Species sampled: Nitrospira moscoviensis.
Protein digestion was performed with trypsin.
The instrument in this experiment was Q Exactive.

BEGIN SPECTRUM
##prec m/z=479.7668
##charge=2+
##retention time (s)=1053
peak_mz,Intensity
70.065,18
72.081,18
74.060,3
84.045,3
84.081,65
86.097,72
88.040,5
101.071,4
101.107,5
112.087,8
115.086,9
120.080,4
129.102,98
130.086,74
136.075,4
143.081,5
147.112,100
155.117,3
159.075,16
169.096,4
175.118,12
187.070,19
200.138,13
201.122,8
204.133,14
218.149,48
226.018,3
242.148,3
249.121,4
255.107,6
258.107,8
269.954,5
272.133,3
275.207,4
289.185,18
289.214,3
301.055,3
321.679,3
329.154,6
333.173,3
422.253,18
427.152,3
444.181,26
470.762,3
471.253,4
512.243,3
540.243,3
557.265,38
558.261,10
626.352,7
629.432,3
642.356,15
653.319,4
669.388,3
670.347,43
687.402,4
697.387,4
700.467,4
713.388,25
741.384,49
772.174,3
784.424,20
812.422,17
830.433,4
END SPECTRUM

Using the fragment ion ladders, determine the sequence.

The 2+ precursor ion, m/z 479.7668, has neutral mass 957.519 Da.

From the C-terminus, the y series, with water plus one proton (19.018) as its origin:
y1 147.112: +128.094 = K
y2 218.149: +71.037 = A
y3 289.185: +71.036 = A
y? 687.402: +398.217 = a stretch that the mass alone does not identify
MH+ exceeds the last y ion by 271.12, corresponding to a gap that fits D + R (order open)

Take a proton (1.007) as the start and read the b series from the N-terminus:
b2 272.133: +271.126 = a gap that fits D + R (order open)
b3 329.154: +57.021 = G
b4 444.181: +115.027 = D
b5 557.265: +113.084 = L/I
b6 670.347: +113.082 = L/I
b7 741.384: +71.037 = A
b8 812.422: +71.038 = A
Subtracting water and the last b ion from MH+: 128.09 = K

Result: {271.126}GDLLAAK, incomplete where a mass is shown. Each L may be isoleucine.

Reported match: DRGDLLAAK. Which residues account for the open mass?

- DR: calculated 271.128, observed 271.126
Its calculated mass is 957.524 Da, and the precursor gives 957.519.

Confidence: 99%
Fragment matches:
147.11  y1
129.10  y1-H2O
130.09  y1-NH3
86.10  L/I immonium
84.08  K-NH3 immonium
741.38  b7
218.15  y2
670.35  b6
557.27  b5
444.18  b4
713.39  a7
784.42  a8
289.19  y3
422.25  y8²⁺
812.42  b8
642.36  a6
200.14  y2-H2O
115.09  int. AA-CO
201.12  y2-NH3
112.09  R-NH3 immonium
255.11  b2-NH3
329.15  b3
88.04  a1
101.11  K immonium
143.08  int. AA
687.40  y7
653.32  b6-NH3
471.25  prec-NH3²⁺
272.13  b2
669.39  y7-H2O
470.76  prec-H2O²⁺
427.15  b4-NH3
540.24  b5-NH3